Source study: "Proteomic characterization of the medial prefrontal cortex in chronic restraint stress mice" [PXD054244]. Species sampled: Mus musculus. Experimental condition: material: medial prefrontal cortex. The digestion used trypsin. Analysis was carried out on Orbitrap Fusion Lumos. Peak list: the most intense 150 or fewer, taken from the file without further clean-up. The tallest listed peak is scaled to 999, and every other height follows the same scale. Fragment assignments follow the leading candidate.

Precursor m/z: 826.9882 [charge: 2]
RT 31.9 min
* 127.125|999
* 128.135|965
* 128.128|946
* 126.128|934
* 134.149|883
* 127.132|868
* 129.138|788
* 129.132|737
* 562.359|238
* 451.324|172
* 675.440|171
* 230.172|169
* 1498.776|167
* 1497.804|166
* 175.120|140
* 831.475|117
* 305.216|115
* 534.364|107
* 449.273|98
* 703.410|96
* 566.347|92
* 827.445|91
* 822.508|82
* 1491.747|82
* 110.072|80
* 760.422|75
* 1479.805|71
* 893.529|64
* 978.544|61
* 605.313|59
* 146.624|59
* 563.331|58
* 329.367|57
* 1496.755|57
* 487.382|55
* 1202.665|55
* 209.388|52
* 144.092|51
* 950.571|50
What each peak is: y1 at 451.324 | y2 at 566.347 | y3 at 703.410 | y4 at 760.422 | y5 at 831.475 | y6 at 978.544 | b2 at 449.273 | b3 at 562.359 | b4 at 675.440 | b5 at 822.508 | b7 at 950.571 | b9 at 1202.665 | a3 at 534.364 | imm H at 110.072 | intact tag at 305.216 | reporter ion at 126.128 | reporter ion at 127.125 | reporter ion at 127.132 | reporter ion at 128.128 | reporter ion at 128.135 | reporter ion at 129.132 | reporter ion at 129.138 | reporter ion at 134.149
What it could be:
* [+304.2071]-SGIIFAGHDK[+304.2071], near certain, 99%
Elemental formula: C63[13C]14H123N15[15N]4O20; Monoisotopic mass: 1651.9543 Da; Bonds covered: 8 of 9; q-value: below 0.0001; Taxon: Mus musculus; Neutral mass: 1651.962 Da; Order not shown by the fragments: S1-G2